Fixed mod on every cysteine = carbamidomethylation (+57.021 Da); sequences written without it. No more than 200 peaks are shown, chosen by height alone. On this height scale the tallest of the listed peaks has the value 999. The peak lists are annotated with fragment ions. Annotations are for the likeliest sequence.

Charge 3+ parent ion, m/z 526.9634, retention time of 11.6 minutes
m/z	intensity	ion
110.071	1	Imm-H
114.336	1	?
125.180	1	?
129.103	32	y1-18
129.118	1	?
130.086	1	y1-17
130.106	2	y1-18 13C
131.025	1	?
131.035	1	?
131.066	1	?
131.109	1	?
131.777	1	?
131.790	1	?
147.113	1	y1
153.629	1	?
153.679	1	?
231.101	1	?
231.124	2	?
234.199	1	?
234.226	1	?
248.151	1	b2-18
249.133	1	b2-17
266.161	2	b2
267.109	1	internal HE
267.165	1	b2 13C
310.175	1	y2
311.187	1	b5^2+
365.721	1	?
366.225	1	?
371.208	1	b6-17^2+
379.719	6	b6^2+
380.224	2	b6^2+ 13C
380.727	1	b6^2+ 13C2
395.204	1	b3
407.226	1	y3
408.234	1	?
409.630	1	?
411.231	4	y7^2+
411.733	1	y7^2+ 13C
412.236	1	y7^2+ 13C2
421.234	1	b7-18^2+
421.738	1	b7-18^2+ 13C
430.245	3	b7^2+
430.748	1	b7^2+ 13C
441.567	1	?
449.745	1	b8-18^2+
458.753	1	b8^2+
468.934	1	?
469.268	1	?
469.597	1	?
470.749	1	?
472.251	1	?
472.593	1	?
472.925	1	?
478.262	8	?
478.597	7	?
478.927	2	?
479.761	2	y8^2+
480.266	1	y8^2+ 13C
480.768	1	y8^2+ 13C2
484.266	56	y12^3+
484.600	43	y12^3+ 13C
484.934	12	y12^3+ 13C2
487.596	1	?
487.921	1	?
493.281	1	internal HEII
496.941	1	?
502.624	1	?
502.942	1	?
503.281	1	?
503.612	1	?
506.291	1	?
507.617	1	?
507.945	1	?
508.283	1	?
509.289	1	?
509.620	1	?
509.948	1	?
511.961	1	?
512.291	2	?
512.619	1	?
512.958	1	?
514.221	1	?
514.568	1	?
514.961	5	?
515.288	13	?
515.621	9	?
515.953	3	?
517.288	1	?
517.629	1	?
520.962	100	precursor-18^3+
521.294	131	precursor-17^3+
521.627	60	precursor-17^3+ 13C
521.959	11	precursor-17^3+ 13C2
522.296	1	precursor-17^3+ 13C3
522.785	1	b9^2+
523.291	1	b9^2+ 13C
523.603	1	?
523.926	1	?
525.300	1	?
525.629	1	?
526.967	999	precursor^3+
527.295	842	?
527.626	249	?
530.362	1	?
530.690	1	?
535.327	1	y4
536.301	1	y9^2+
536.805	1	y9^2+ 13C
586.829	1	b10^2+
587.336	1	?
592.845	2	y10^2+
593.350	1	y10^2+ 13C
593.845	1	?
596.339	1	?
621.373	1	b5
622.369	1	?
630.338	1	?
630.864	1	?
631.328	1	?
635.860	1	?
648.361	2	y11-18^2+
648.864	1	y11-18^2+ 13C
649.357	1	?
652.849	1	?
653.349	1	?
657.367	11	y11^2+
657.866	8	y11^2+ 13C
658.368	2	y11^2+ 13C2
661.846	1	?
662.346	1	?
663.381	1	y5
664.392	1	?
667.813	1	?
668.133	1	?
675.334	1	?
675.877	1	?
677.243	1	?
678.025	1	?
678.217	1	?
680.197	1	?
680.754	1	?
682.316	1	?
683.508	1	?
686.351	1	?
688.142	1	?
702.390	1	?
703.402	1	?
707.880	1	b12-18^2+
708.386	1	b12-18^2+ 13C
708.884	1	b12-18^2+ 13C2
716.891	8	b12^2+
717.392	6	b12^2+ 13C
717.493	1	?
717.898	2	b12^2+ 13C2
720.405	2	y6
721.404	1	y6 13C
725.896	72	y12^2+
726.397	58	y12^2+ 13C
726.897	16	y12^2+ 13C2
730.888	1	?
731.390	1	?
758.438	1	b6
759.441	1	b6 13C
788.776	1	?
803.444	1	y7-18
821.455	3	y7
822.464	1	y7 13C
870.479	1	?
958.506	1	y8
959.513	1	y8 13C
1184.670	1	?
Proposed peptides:
* KHEIIHTGQKPYK (0.99)
PTMs: none
Elemental formula: C72H115N21O19
Theoretical neutral mass: 1577.8678 Da
Intensity explained: 59%
Cleavages seen: 12 of 12

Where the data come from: Recorded for this sample: run type: standard. Fragmentation | HCD. The sample consists of synthetic peptides.